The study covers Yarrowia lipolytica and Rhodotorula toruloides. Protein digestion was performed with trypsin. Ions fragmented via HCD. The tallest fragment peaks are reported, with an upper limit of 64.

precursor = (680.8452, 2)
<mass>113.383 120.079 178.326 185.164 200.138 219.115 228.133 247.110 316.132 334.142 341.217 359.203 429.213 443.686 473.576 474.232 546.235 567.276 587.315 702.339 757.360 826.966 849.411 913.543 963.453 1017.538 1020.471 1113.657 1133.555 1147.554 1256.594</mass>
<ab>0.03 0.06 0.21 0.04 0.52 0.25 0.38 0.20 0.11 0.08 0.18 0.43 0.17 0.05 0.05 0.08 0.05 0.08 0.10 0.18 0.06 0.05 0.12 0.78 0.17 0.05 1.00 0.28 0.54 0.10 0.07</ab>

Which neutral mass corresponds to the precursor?
Mass (neutral) 1359.676 Da, computed as (m/z − 1.00728) × 2.

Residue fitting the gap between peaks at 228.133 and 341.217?
Spacing 113.084 -> leucine or isoleucine (L/I), residue mass 113.084.

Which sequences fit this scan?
{"NLIGNFDLDPSR": "99%"}

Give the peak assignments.
359.20 = y3, 474.23 = y4, 587.32 = y5, 702.34 = y6, 849.41 = y7, 963.45 = y8, 1020.47 = y9, 1133.56 = y10, 567.28 = y10^2, 228.13 = b2, 341.22 = b3, 757.36 = b7-17, 200.14 = a2, 120.08 = imm(F)